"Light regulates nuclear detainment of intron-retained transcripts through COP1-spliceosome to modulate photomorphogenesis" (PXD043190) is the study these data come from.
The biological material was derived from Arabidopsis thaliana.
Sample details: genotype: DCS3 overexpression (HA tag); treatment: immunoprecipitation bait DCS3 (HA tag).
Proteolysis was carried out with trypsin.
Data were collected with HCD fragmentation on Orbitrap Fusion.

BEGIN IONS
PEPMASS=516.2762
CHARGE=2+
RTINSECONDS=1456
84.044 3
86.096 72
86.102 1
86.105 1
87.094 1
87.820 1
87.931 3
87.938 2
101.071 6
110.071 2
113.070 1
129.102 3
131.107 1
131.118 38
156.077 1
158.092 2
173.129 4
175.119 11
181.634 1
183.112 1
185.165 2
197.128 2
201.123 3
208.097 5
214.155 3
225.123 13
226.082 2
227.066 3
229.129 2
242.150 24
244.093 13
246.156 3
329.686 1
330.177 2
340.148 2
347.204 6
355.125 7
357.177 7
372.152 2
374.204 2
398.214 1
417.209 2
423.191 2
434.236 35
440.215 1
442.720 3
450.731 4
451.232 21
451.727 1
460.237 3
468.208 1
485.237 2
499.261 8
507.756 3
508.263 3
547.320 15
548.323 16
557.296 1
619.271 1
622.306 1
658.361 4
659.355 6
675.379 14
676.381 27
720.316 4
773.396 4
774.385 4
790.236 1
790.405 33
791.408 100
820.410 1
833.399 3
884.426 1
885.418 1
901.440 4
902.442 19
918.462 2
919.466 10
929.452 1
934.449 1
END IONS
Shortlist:
1. LQDQISTAR	99%
Modified residues: none; Chemical formula: C42H74N14O16; Matched intensity: 46%; Bond coverage: 8 of 8; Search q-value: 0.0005; Neutral mass: 1030.538 Da; Order taken from the database: none
Peak labels: 84.044 Q-NH3 immonium, 86.096 L/I immonium, 101.071 Q immonium, 158.092 y1-NH3, 173.129 IS-CO internal, 175.119 y1, 183.112 IS-H2O internal, 201.123 IS internal, 214.155 a2, 225.123 b2-NH3, 229.129 y2-NH3, 242.150 b2, 244.093 QD internal, 246.156 y2, 330.177 y3-NH3, 340.148 b3-NH3, 347.204 y3, 357.177 b3, 372.152 QDQ internal, 417.209 y4-NH3, 434.236 y4, 450.731 y8-H2O^2, 468.208 b4-NH3, 485.237 b4, 547.320 y5, 675.379 y6, 790.405 y7, 901.440 y8-NH3, 918.462 y8